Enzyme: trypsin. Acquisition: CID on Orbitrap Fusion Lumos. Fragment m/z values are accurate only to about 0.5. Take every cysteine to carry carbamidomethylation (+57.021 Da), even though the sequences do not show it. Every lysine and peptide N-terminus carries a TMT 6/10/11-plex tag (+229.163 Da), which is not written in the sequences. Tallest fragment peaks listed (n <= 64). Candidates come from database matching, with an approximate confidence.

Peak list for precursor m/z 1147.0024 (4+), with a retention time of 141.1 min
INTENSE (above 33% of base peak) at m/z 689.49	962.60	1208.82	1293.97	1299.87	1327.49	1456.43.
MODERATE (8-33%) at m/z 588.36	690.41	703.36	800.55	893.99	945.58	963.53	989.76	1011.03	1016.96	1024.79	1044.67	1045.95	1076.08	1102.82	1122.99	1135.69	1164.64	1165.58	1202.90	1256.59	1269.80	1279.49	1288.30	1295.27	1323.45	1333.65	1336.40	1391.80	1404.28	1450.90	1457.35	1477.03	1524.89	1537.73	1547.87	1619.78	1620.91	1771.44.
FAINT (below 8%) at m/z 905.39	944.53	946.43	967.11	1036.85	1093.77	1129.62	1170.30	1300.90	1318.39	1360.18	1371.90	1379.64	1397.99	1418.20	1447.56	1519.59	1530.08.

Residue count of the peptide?
36 residues long.

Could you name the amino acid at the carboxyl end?
Lysine (K)

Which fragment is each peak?
y4 at 689.49; y7 +GSE at 962.60; y9 +SD at 1164.64; y13 at 1537.73; y16^2+ +EEH at 967.11; y17^2+ +D at 1024.79; y24^3+ at 989.76; y29^2+ at 1771.44; y32^3+ +LEV at 1295.27; y33^3+ +D at 1333.65; y34^3+ +D at 1371.90; b3 +QDD at 588.36; b4 +D at 703.36; b7 +LEV at 1044.67; b12 at 1619.78; b16^2+ at 1076.08; b19^2+ +EEE at 1269.80; b20^2+ +D at 1327.49; b21^2+ +E at 1391.80; b22^2+ +E at 1456.43; b23^2+ +H at 1524.89; b23^3+ at 1016.96; b24^3+ +S at 1045.95; b28^3+ at 1170.30; b29^3+ +D at 1208.82; b32^3+ +GSE at 1299.87; y5-18 at 800.55; y7-18 at 944.53; y23-18^2+ at 1418.20; b20-18^2+ at 1318.39; b6 or y7-17 at 945.58; y4 isotope at 690.41; y7 isotope at 963.53; y9 isotope at 1165.58; b12 isotope at 1620.91

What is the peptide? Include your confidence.
QDDDLEVPAYEDIFRDEEEDEEHSGNDSDGSEPSEK (0.99)

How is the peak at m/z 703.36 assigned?
m/z 703.36, ion b4, the first 4 residues (QDDD), charge 1+.